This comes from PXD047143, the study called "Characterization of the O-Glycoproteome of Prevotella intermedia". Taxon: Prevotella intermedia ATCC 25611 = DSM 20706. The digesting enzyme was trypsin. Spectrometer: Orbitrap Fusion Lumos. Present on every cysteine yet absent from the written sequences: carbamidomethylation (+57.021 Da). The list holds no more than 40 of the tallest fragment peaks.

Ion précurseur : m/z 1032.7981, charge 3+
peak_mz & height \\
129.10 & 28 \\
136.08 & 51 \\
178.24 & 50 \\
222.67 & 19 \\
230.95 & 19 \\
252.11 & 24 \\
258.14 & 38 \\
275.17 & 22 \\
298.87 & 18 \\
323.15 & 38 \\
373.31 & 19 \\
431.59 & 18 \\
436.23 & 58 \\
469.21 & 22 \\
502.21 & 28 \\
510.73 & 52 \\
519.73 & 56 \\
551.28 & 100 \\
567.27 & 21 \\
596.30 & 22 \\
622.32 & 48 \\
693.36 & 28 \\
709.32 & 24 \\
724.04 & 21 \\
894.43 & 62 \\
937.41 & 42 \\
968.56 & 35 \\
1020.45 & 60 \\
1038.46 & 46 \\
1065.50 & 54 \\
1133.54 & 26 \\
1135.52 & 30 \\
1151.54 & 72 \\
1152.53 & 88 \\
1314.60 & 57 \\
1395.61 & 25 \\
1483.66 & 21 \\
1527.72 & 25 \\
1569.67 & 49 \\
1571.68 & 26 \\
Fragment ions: 275.17 (y2 +QK), 551.28 (y4 +FE), 622.32 (y5 +A), 693.36 (y6 +A), 894.43 (y8 +SN), 1065.50 (y10 +GN), 1152.53 (y11 +S), 1395.61 (y13 +DQ), 1569.67 (y15 +SS), 252.11 (b2 +HN), 323.15 (b3 +A), 436.23 (b4 +I), 709.32 (b7 +SAD), 937.41 (b9 +NN), 469.21 (b9 2+), 1038.46 (b10 +T), 519.73 (b10 2+), 1151.54 (b11 +L), 1314.60 (b12 +Y), 1527.72 (b15 +GGV), 129.10 (y1-H2O), 258.14 (y2-NH3), 1020.45 (b10-H2O), 510.73 (b10-H2O 2+), 1133.54 (b11-H2O), 567.27 (b11-H2O 2+), 136.08 (imm Y)
Hits:
1. HNAISADNNTLYGGVSSDQSGNSNAAFEQK [99%]
Modified residues: none
Formula: C127H194N40O51
Monoisotopic mass: 3095.3817 Da
Precursor error: -3.0 ppm
Matched intensity: 79%
Precursor neutral mass: 3095.372 Da
Order not shown by the fragments: H1-N2, S5-D7, G13-V15, D18-Q19, G21-N22, S23-N24, F27-E28, Q29-K30